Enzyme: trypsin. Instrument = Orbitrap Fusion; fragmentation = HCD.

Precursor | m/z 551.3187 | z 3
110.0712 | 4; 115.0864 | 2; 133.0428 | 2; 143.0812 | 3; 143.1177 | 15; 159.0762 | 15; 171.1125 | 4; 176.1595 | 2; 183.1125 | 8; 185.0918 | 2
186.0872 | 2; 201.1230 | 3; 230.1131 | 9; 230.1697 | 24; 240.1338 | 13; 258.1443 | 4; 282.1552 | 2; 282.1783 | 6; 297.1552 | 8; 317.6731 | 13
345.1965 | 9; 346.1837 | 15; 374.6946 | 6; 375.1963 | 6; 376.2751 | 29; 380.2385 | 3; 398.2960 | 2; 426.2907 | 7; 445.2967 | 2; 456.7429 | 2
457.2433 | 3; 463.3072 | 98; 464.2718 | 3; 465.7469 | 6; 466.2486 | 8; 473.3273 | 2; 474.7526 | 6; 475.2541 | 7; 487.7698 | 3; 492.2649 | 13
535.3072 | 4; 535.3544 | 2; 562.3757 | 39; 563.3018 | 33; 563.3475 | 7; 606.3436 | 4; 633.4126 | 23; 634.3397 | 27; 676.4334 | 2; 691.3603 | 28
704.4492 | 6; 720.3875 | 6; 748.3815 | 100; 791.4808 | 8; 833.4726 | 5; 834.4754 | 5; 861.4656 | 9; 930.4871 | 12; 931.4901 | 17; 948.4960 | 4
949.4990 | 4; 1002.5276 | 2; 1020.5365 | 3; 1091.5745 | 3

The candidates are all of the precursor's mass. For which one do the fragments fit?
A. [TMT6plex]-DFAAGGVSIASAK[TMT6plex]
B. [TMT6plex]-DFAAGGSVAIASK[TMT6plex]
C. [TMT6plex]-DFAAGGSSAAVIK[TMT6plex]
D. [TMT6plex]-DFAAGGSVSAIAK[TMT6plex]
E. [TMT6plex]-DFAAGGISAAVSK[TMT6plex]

E
In terms of matched b and y ions, the counts are 7 for A, 8 for B, 7 for C, 7 for D and 14 for E.

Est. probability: 0.99
Fragment assignments:
- int(AA-CO), 115.0864
- int(AA), 143.0812
- int(GI-CO), 143.1177
- int(SA), 159.0762
- int(GI), 171.1125
- int(IS-H2O), 183.1125
- int(AGG), 186.0872
- int(IS), 201.1230
- int(SAA), 230.1131
- intact tag, 230.1697
- int(GIS-H2O), 240.1338
- int(GIS), 258.1443
- b1, 345.1965
- y1, 376.2751
- y2-H2O, 445.2967
- y2, 463.3072
- a2, 464.2718
- b2, 492.2649
- a3, 535.3072
- y3, 562.3757
- b3, 563.3018
- a4, 606.3436
- y4, 633.4126
- b4, 634.3397
- b5, 691.3603
- y5, 704.4492
- a6, 720.3875
- b6, 748.3815
- y6, 791.4808
- a7, 833.4726
- a7 iso1, 834.4754
- b7, 861.4656
- b8-H2O, 930.4871
- b8, 948.4960
- b8 iso1, 949.4990